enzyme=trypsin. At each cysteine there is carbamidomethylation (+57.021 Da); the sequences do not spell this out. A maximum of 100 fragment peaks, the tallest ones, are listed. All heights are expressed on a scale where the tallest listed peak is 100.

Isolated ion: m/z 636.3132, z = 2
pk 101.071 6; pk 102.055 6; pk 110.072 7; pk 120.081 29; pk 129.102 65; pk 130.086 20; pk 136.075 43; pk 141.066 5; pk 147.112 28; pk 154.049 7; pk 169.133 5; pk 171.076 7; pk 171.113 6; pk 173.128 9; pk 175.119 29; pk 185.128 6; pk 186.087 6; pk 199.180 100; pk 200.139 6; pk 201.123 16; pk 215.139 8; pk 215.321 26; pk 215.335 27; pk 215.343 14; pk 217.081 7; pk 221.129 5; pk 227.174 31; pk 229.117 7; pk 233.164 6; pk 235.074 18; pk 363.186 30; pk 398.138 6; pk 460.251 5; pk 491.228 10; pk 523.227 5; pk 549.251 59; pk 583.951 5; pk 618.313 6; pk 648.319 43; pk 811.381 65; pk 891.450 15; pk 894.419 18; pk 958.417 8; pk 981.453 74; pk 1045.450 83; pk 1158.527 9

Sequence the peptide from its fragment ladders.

Since the precursor at m/z 636.3132 has charge 2+, its neutral mass is 1270.612 Da.

y ladder, starting at 19.018 for water plus a proton, read from the C-terminus:
y1 147.112: +128.094 = K
y3 363.186: +216.074 = a gap (could be D + T, or E + S, in either order)
y ion 549.251: +186.065 = a gap (could be W, or A + D, or E + G, in either order)
y ion 648.319: +99.068 = V
y ion 811.381: +163.062 = Y
y ion 958.417: +147.036 = M(+15.99)
y ion 1045.450: +87.033 = S
y ion 1158.527: +113.077 = L/I
From the last y ion to the intact peptide (MH+): 113.09 = L/I

So far the sequence reads LLSM(ox)YV[186.065][216.074]K, with masses in place of the unread parts. L is written for L/I.

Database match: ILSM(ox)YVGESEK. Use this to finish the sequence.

Gap 186.065 -> GE (186.064)
Gap 216.074 -> SE (216.075)
Peptide mass: 1270.612 Da (calculated).

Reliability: 99%
Peaks accounted for: 102.055 -> imm(E) | 129.102 -> y1-H2O | 130.086 -> y1-NH3 | 136.075 -> imm(Y) | 147.112 -> y1 | 173.128 -> int. LS-CO | 199.180 -> a2 | 201.123 -> int. LS | 217.081 -> int. ES | 227.174 -> b2 | 235.074 -> int. SM(ox) | 363.186 -> y3 | 398.138 -> int. SM(ox)Y | 491.228 -> y9-CH4SO++ | 523.227 -> y9++ | 549.251 -> y5 | 648.319 -> y6 | 811.381 -> y7 | 894.419 -> y8-CH4SO | 958.417 -> y8 | 981.453 -> y9-CH4SO | 1045.450 -> y9 | 1158.527 -> y10